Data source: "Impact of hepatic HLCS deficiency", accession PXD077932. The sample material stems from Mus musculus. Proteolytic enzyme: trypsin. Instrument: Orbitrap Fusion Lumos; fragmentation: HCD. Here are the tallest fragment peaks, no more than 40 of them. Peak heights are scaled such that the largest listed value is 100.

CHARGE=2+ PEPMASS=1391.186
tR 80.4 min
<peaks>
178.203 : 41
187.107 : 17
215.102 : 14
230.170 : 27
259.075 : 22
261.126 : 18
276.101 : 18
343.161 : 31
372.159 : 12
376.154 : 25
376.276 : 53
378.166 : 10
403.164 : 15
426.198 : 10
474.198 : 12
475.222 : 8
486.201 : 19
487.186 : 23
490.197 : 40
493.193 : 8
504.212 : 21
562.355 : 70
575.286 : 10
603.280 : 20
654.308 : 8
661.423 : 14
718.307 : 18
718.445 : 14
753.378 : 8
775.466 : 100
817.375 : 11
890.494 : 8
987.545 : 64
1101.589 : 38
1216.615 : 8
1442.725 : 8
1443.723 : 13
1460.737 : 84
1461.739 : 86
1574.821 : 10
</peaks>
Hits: {"DVQM[Oxidation]LDVYDLIPFDNPDGGVWK[TMT6plex]": 0.99}
Mods: oxidation on M4 and a TMT 6/10/11-plex tag on K22; Bond coverage: 16 of 21; Protein match: Alpha-mannosidase 2 (Man2a1, P27046); Protein positions: 127-148; Organism: Mus musculus; Order not fixed by the main ion series: D1-V2, Y8-I11, P12-F13
What each peak is:
| m/z | ion |
|---|---|
| 187.107 | a2 |
| 215.102 | b2 |
| 230.170 | whole tag |
| 261.126 | int M[Oxidation]L |
| 276.101 | int QM[Oxidation] |
| 343.161 | b3 |
| 376.154 | int M[Oxidation]LD |
| 376.276 | y1 |
| 378.166 | int DVY |
| 426.198 | b4-CH4SO |
| 474.198 | int PFDN |
| 475.222 | int M[Oxidation]LDV |
| 490.197 | b4 |
| 493.193 | int DVYD |
| 504.212 | int QM[Oxidation]LD |
| 562.355 | y2 |
| 575.286 | a5 |
| 603.280 | b5 |
| 654.308 | b6-CH4SO |
| 661.423 | y3 |
| 718.307 | b6 |
| 718.445 | y4 |
| 753.378 | b7-CH4SO |
| 775.466 | y5 |
| 817.375 | b7 |
| 890.494 | y6 |
| 987.545 | y7 |
| 1101.589 | y8 |
| 1216.615 | y9 |
| 1442.725 | y11-H2O |
| 1443.723 | y11-NH3 |
| 1460.737 | y11 |
| 1461.739 | y11 13C |